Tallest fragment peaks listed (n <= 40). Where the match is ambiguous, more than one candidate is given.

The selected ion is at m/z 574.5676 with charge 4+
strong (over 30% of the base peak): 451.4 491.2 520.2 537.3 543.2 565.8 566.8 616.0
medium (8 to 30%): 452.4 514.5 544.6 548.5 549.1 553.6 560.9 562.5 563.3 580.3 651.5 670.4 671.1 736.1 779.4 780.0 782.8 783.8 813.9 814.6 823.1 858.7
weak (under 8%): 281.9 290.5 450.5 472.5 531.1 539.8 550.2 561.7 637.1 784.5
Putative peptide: [+304.2071]-AK[+304.2071]ESWEMSSAEK[+304.2071] - very high, 99%
Formula: C82[13C]21H166N18[15N]6O31S | Calculated monoisotopic mass: 2294.2398 Da | Error: +0.6 ppm | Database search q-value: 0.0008 | Species: Mus musculus | Precursor neutral mass: 2294.241 Da | Order not fixed by the main ion series: A1-W5
Peak annotations: y1 at 451.4, y2 at 580.3, y3 at 651.5, y7^2+ at 543.2, b6^2+ at 670.4, b7^2+ at 736.1, b8^2+ at 779.4, b9^2+ at 823.1, b10^2+ at 858.7, y2-18 at 562.5, b9-18^2+ at 813.9, y1 13C at 452.4

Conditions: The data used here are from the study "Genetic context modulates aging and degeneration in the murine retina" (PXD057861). Sample organism: Mus musculus. Sample details: material: retina; mixed conditions: nine mouse strains at 4, 12 and 18 months, both sexes, plus pooled carrier channel. Digestion protease: trypsin. Precursors were fragmented using CID; instrument: Orbitrap Eclipse. The fragment scans are low resolution (about ±0.5 m/z).